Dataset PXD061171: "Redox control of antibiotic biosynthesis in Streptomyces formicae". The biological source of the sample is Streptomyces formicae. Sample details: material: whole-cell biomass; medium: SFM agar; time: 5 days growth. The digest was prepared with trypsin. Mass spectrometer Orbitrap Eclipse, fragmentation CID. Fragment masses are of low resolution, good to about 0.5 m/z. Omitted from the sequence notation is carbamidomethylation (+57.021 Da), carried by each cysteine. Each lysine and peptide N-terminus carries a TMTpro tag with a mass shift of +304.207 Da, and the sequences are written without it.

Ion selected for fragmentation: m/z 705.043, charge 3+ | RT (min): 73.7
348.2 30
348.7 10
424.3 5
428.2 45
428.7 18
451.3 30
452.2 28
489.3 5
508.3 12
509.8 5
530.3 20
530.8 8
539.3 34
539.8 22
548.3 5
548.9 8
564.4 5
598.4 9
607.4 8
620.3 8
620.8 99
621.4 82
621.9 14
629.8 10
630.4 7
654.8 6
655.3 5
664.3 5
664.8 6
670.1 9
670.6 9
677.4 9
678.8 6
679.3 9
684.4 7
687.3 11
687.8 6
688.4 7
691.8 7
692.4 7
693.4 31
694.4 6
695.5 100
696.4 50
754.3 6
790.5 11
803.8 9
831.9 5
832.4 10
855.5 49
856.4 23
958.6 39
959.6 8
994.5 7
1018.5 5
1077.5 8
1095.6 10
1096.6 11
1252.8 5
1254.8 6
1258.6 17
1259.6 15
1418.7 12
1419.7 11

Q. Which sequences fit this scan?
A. LTASDTTTYCPFK
Match confidence: 99%

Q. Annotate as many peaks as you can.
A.
* 348.2 = y3++
* 428.2 = y4++
* 451.3 = y1+
* 509.8 = y5++
* 539.3 = b8-H2O++
* 548.3 = b8++
* 598.4 = y2+
* 620.8 = b9-H2O++
* 629.8 = b9++
* 677.4 = b4+
* 695.5 = y3+
* 696.4 = y3+ iso1
* 831.9 = b12++
* 855.5 = y4+
* 856.4 = y4+ iso1
* 994.5 = b7+
* 1018.5 = y5+
* 1077.5 = b8-H2O+
* 1095.6 = b8+
* 1258.6 = b9+
* 1259.6 = b9+ iso1
* 1418.7 = b10+
* 1419.7 = b10+ iso1

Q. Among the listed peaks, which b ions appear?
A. b4, b7, b8, b9, b10 and b12.

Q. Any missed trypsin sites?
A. No, none.

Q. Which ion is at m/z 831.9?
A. m/z 831.9 = b12++; the first 12 residues (LTASDTTTYCPF), charge 2+.